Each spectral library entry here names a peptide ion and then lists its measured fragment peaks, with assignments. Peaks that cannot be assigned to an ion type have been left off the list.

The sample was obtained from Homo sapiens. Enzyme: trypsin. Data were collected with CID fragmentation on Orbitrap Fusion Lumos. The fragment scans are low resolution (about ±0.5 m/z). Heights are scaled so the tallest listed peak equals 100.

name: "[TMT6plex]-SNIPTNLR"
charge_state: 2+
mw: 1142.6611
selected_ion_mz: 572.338
mz: [544.34,563.50,600.30,856.58,516.36,431.29,969.55,827.44,713.43,742.50,583.31,175.10,545.33,317.25,485.30,601.46,385.22]
intensity: [100.00,95.26,64.01,40.62,39.72,34.45,26.98,20.67,18.30,18.19,10.83,9.72,9.19,8.71,8.45,7.46,6.09]
ann: ["b3","parent-H2O^2","y5","b6","a3","b2","b7","y7","y6","b5","y5-NH3","y1","b3 13C","b1","y4-H2O","y5 13C","y3-NH3"]
Reliability: firm

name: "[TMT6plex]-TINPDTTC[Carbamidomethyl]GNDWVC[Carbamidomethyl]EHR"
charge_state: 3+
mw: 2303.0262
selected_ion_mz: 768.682
mz: [558.29,601.20,700.26,444.24,602.20,436.35,871.49,586.96,886.48,312.17,972.46,441.25,1172.52,1001.30,1418.66]
intensity: [100.00,89.60,48.73,43.80,43.58,33.40,31.59,25.93,24.84,23.60,20.41,18.36,17.92,15.47,15.14]
ann: ["b3 or y8^2","y4","y5","b2","y4 13C","b6^2","b6","y9^2","y6","y2","b7","y3","y9","y7","b11"]
Reliability: firm